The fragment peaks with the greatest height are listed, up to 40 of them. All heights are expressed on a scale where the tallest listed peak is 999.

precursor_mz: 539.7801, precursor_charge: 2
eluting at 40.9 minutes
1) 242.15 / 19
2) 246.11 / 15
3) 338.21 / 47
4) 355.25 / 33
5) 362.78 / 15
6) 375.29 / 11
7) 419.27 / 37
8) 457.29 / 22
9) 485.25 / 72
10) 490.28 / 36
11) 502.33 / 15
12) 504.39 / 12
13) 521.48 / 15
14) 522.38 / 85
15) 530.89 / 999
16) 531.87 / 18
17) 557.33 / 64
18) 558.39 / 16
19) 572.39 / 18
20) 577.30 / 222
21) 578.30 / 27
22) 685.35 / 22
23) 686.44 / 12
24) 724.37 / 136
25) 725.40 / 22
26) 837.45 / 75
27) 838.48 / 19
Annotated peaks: 490.28 y4 | 577.30 y5 | 724.37 y6 | 837.45 y7 | 419.27 y7++ | 242.15 b2 | 355.25 b3 | 502.33 b4 | 338.21 b3-NH3 | 485.25 b4-NH3 | 530.89 prec-H2O++ | 578.30 y5 M+1 | 725.40 y6 M+1 | 838.48 y7 M+1
Possible identities:
1) QLLFSDEAR	0.99
Calculated mass: 1077.5455 Da
Error: +0.2 ppm
Matched intensity: 84%
Neutral mass: 1077.546 Da

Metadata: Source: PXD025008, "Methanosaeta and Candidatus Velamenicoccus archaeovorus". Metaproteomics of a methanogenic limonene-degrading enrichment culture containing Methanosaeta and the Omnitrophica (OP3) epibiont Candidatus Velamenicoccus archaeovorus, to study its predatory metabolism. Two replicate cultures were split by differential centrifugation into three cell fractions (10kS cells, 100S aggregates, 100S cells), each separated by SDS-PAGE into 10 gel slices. Conditions of this sample: run type: fraction series; organism: Methanosaeta and Candidatus Velamenicoccus archaeovorus (enrichment culture); material: cells; medium: methanogenic medium with limonene as carbon source; fraction: gel slice 10. Digest: trypsin. The spectra come from LTQ Orbitrap Velos, and fragmentation was by CID. The fragment scans are low resolution (about ±0.5 m/z).